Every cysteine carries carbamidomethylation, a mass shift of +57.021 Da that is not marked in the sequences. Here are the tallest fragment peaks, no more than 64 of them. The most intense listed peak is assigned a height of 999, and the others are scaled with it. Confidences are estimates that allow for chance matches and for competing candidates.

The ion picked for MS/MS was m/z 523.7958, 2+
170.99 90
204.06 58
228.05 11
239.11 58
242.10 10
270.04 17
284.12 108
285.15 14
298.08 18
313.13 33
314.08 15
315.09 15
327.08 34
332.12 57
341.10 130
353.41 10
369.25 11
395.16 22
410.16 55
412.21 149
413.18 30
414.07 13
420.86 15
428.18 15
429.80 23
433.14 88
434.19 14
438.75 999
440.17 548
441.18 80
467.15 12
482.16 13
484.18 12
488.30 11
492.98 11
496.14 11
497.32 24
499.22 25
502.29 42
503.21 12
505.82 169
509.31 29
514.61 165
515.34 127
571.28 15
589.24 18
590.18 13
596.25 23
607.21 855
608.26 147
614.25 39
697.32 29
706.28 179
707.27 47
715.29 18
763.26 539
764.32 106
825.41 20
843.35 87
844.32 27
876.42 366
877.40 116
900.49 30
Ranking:
1) AVLGVSSTQGK | 0.99
PTMs: none
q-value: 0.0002
Fragment matches: b2 170.99; y2 204.06; b3 284.12; a4 313.13; y3 332.12; b4 341.10; a5 412.21; y4 433.14; y4 iso1 434.19; y9++ 438.75; b5 440.17; b5 iso1 441.18; a6 499.22; y5-H2O 502.29; b6-H2O 509.31; precursor-H2O++ 514.61; b7-H2O 596.25; y6 607.21; y6 iso1 608.26; b7 614.25; b8-H2O 697.32; y7 706.28; y7 iso1 707.27; y8 763.26; y8 iso1 764.32; b9-H2O 825.41; b9 843.35; b9 iso1 844.32; y9 876.42; y9 iso1 877.40; b10 900.49

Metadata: Synthetic tryptic peptides representing human proteins were made in pools of about 1,000 peptides and measured by LC-MS/MS. Runs differ by peptide pool and by fragmentation method (HCD, CID, ETD, EThCD), to build a spectral library for deep-learning spectrum prediction. Sample conditions: run type: standard; material: synthetic tryptic peptide pool. The instrument in this experiment was Orbitrap Fusion ETD; ions were fragmented by CID. Fragment masses are of low resolution, good to about 0.5 m/z. No biological sample was used; the peptides were synthesised.